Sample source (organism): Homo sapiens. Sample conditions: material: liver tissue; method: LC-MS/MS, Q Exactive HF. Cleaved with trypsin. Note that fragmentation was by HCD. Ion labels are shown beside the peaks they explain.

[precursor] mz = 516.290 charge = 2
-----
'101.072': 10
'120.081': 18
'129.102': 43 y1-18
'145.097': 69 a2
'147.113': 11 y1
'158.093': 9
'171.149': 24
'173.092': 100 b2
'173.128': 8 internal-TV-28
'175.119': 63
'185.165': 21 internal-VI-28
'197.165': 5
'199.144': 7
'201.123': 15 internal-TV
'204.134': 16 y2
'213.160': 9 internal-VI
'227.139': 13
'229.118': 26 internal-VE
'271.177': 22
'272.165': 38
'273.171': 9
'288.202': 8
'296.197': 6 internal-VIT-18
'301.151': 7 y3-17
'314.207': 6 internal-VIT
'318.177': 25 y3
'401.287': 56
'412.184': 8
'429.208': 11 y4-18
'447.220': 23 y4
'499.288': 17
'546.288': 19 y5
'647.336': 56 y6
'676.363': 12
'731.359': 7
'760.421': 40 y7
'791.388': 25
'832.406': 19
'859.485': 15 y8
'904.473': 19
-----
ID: TAVITVENGK
ID confidence: very high
Other contenders: none found
Modified residues: none
Monoisotopic mass: 1030.5659 Da
Intensity explained: 57%
Bond coverage: 8 of 9
From protein: Kynurenine/alpha-aminoadipate aminotransferase, mitochondrial (AADAT, Q8N5Z0)
Organism: Homo sapiens